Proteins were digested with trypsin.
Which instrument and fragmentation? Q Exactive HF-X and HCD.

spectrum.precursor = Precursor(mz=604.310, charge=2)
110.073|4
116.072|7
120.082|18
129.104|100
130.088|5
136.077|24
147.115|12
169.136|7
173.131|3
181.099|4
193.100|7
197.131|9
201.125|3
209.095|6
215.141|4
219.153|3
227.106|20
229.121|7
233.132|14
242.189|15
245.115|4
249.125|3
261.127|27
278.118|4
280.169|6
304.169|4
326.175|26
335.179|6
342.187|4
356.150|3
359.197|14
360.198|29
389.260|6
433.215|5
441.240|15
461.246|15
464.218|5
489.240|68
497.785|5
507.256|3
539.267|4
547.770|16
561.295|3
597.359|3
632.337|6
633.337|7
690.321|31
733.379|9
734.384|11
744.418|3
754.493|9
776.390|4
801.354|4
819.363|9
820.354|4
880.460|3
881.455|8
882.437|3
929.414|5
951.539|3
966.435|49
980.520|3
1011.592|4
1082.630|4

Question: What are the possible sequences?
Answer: LKFEPEEGMK (0.99)

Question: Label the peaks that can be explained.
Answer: 120.082: imm. F | 129.104: y1-H2O | 130.088: y1-NH3 | 147.115: y1 | 242.189: b2 | 261.127: y2-NH3 | 335.179: y3 | 356.150: internal EPE | 389.260: b3 | 464.218: y4 | 547.770: y9^2 | 690.321: y6 | 801.354: y7-H2O | 819.363: y7 | 966.435: y8

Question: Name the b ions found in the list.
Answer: b2 and b3.

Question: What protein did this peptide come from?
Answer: Exodeoxyribonuclease 7 large subunit (xseA, A0AB35FZW7, Leuconostoc gelidum), residues 71 to 80 (shared; other genes: 1).

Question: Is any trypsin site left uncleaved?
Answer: Cleavage was missed after K2, for a total of 1.

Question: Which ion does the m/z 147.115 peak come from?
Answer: m/z 147.115 represents y1, namely the last residue (K), charge 1+.